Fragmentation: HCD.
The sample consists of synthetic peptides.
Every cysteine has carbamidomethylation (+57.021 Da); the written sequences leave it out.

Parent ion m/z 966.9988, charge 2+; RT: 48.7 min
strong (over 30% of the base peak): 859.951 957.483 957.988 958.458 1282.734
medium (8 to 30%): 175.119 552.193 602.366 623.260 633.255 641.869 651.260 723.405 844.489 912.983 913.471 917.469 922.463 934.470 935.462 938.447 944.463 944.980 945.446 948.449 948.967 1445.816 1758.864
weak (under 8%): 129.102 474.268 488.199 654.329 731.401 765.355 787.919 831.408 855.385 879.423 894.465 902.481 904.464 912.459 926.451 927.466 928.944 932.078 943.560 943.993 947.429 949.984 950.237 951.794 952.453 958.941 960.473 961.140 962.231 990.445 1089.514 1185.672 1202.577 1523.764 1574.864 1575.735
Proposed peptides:
1) VDGSEYPELVLEKALDR - 99%
Mods: none
Formula: C85H137N21O30
Precursor error: -0.5 ppm
Matched intensity: 54%
Bonds covered: 12 of 16
Residues whose order the peaks leave open: G3-S4, E8-L9, A14-D16
What each peak is:
175.119 → y1
474.268 → y4
602.366 → y5
731.401 → y6
844.489 → y7
943.560 → y8
1185.672 → y10
1282.734 → y11
641.869 → y11^2
1445.816 → y12
723.405 → y12^2
1574.864 → y13
787.919 → y13^2
859.951 → y15^2
917.469 → y16^2
488.199 → b5
651.260 → b6
990.445 → b9
1089.514 → b10
1202.577 → b11
1758.864 → b16
633.255 → b6-H2O
957.988 → p-H2O^2